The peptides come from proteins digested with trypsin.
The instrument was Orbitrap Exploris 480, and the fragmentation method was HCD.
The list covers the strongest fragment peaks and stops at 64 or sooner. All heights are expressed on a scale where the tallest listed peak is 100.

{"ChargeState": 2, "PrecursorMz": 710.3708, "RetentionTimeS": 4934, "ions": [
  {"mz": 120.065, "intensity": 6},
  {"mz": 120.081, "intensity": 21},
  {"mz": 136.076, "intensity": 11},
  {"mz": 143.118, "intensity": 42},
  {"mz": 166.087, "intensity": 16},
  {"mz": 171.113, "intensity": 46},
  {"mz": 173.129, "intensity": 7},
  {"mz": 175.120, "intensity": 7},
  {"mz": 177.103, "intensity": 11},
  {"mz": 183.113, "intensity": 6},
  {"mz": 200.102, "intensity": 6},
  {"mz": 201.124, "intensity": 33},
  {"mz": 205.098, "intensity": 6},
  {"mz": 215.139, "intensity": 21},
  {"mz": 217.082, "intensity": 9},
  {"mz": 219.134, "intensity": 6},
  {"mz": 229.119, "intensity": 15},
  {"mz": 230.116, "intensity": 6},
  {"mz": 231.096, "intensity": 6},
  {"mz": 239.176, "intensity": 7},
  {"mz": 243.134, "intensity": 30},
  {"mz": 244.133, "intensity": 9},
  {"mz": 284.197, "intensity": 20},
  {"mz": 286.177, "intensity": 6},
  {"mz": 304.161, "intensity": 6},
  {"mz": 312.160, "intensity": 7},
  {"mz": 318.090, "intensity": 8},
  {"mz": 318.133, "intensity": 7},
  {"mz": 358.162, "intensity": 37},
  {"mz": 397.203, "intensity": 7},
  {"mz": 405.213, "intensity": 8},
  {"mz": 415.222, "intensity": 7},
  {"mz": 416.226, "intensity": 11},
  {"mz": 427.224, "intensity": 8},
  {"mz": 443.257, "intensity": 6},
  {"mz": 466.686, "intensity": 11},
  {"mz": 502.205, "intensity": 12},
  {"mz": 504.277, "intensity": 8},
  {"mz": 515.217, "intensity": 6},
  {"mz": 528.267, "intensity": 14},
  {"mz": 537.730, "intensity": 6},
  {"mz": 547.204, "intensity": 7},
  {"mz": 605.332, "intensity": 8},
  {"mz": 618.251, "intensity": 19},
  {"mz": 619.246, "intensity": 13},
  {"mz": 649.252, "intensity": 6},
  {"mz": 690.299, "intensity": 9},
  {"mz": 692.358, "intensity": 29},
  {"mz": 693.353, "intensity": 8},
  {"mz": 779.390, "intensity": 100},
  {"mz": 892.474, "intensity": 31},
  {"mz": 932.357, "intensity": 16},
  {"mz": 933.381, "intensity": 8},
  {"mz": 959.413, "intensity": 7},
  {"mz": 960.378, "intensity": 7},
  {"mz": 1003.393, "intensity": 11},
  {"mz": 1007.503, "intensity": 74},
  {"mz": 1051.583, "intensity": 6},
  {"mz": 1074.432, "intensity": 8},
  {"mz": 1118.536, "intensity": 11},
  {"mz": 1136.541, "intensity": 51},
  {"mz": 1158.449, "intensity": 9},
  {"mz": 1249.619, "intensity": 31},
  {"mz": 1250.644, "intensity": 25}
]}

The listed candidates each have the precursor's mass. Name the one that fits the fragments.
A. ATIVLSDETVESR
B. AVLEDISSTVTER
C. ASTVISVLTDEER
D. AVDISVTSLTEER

Candidate B. A count of matched b and y ions gives 2 for A, 14 for B, 2 for C and 4 for D.

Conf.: secure
Fragment matches:
143.118,a2
171.113,b2
173.129,int IS-CO
175.120,y1
183.113,int IS-H2O
201.124,int IS
215.139,int LE-CO
229.119,int DI
231.096,int TE
243.134,int LE
284.197,b3
304.161,y2
358.162,int LED
405.213,y3
504.277,y4
528.267,b5
605.332,y5
692.358,y6
779.390,y7
892.474,y8
1007.503,y9
1118.536,y10-H2O
1136.541,y10
1249.619,y11